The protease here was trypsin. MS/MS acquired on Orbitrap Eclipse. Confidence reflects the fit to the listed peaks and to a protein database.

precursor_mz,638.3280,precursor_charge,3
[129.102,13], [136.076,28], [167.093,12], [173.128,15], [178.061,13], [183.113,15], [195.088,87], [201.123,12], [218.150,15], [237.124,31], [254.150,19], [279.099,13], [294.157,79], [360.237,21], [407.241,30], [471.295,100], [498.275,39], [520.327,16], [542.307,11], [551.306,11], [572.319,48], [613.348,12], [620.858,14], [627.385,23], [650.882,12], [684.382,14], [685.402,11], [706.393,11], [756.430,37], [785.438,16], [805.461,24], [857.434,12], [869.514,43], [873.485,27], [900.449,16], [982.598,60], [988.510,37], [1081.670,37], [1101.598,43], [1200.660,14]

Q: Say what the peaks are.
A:
y3 +KGR 360.24
y5 +PD 572.32
y6 +I 685.40
y8 +ST 873.49
y9 +D 988.51
y10 +L 1101.60
y10(2+) 551.31
y11 +V 1200.66
y16(2+) 900.45
b2 +IS 201.12
b2-H2O 183.11
b3-H2O 254.15
a2 173.13
imm. Y 136.08

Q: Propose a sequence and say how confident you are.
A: {"ISAYDYVLDSTIPDKGR": "high"}
Probably co-isolated: GHVLLEGVPGVAK, charge 2, m/z 638.38; its peaks: b2 195.09, y2 218.15, b3 294.16, b4 407.24, y5 471.30, b5 520.33, y7 627.39, b7 706.39, y8 756.43, b8 805.46, y9 869.51, y10 982.60, y11 1081.67